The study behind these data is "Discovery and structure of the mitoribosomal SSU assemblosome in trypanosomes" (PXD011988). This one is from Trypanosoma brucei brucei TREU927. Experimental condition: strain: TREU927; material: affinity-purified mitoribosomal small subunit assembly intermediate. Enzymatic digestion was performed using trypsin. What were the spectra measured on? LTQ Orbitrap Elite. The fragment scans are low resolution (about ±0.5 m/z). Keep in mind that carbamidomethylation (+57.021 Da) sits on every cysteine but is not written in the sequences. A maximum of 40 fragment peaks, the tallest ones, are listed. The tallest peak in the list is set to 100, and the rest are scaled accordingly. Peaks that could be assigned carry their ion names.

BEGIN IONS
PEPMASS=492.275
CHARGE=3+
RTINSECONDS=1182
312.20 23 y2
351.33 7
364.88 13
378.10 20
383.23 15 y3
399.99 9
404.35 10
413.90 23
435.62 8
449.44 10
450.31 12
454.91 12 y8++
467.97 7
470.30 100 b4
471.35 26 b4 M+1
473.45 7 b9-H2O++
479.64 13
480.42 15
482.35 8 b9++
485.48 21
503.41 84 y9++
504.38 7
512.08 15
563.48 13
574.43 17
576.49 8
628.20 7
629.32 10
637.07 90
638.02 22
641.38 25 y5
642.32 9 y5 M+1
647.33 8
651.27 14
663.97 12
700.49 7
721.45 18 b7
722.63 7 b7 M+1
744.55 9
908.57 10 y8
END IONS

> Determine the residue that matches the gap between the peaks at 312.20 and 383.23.
The spacing comes out at 71.03. That corresponds to alanine (A), residue mass 71.04.

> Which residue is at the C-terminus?
R = arginine.

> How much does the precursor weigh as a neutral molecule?
1473.803 Da = 3 × (m/z − 1.00728).

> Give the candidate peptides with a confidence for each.
RSLIPPGLEEAHR - almost certain